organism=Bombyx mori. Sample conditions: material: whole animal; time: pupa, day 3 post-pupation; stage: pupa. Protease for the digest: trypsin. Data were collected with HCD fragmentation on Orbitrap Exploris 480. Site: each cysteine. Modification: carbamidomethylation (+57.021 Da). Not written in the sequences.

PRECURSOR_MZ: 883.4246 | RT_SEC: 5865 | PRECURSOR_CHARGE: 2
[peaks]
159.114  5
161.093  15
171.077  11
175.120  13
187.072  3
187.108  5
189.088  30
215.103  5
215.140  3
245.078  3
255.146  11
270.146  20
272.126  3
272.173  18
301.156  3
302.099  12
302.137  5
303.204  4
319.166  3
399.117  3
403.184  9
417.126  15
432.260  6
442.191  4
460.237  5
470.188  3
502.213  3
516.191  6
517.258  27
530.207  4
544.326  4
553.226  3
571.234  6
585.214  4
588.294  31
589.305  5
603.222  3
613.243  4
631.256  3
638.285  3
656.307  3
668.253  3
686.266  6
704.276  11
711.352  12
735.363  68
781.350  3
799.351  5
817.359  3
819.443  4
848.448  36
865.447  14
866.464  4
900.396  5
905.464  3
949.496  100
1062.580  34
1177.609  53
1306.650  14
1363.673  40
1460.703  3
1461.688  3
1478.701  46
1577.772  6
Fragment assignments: y1 at 175.120 | y2 at 272.173 | y4 at 460.237 | y5 at 517.258 | y6 at 588.294 | y7 at 735.363 | y8 at 848.448 | y9 at 949.496 | y10 at 1062.580 | y11 at 1177.609 | y11^2 at 589.305 | y12 at 1306.650 | y13 at 1363.673 | y14 at 1478.701 | y15 at 1577.772 | b2 at 189.088 | b4 at 403.184 | b7 at 704.276 | b8 at 817.359 | y2-17 at 255.146 | b2-18 at 171.077 | b3-18 at 270.146 | b5-18 at 442.191 | b6-18 at 571.234 | b7-18 at 686.266 | b8-18 at 799.351 | b9-18 at 900.396 | a2 at 161.093 | internal SV-28 at 159.114 | internal GE at 187.072 | internal SV at 187.108 | internal VD at 215.103 | internal IT at 215.140 | internal ED at 245.078 | internal VDG at 272.126 | internal DGE at 302.099 | internal SVD at 302.137 | internal DGED at 417.126
Match: TSVDGEDITIFAGGMPR
Confidence: 0.99
Molecular formula: C75H120N20O27S
Theoretical neutral mass: 1764.8352 Da
Error: -0.3 ppm
Intensity explained: 86%
Bonds covered: 14 of 16
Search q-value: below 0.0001
Precursor neutral mass: 1764.835 Da
Residues the ladder does not order: T1-S2, G14-M15